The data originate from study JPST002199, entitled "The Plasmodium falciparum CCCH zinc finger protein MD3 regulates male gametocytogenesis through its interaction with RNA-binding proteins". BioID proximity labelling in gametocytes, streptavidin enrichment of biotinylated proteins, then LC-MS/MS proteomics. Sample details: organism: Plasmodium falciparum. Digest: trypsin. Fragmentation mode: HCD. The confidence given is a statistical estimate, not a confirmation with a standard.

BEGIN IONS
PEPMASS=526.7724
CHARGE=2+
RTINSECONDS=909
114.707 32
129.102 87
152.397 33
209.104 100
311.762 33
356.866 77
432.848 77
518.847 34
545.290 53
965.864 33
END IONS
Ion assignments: 209.104 b2 | 129.102 y1-H2O | 545.290 y5
Call: AHGELPETAK (60%)